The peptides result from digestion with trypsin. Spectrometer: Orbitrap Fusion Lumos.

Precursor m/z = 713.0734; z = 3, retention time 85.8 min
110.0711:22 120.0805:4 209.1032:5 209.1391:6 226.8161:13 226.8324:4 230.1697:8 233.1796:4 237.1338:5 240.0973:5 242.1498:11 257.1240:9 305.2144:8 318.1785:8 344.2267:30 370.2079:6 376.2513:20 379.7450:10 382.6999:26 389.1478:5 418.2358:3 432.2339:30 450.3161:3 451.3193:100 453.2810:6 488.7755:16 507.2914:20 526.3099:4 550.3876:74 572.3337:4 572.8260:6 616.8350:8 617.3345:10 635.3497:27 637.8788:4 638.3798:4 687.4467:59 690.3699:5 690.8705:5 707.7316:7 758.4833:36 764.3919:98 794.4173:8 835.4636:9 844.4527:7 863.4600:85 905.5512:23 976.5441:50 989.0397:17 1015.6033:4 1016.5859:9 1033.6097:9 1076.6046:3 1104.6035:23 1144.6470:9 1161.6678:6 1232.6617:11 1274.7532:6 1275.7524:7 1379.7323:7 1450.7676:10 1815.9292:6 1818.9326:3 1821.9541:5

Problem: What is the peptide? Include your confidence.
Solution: [TMTpro]-AMQEVLQQFAHVK[TMTpro] (99%)

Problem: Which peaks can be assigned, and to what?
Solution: 110.0711 immonium H, 120.0805 immonium F, 209.1032 int(AH), 209.1391 int(HV-CO), 237.1338 int(HV), 242.1498 int(LQ), 257.1240 int(QQ), 305.2144 whole tag, 344.2267 y3++, 370.2079 int(LQQ), 376.2513 b1+, 379.7450 y4++, 389.1478 int(MQE), 451.3193 y1+, 453.2810 y5++, 507.2914 b2+, 550.3876 y2+, 572.8260 y7-NH3++, 617.3345 b3-H2O+, 635.3497 b3+, 637.8788 y8++, 638.3798 y8++ M+1, 687.4467 y3+, 758.4833 y4+, 764.3919 b4+, 794.4173 b11++, 835.4636 a5+, 863.4600 b5+, 905.5512 y5+, 976.5441 b6+, 1016.5859 y6-NH3+, 1033.6097 y6+, 1076.6046 a7+, 1104.6035 b7+, 1144.6470 y7-NH3+, 1161.6678 y7+, 1232.6617 b8+, 1274.7532 y8+, 1275.7524 y8+ M+1, 1379.7323 b9+, 1450.7676 b10+

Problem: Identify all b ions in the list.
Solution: b1, b2, b3, b4, b5, b6, b7, b8, b9, b10 and b11.

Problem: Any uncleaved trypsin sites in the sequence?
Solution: Zero.

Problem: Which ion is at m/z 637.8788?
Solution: m/z: 637.8788 | Ion: y8++ | Description: the last 8 residues (LQQFAHVK), charge 2+

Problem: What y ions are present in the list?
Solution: y1, y2, y3, y4, y5, y6, y7 and y8.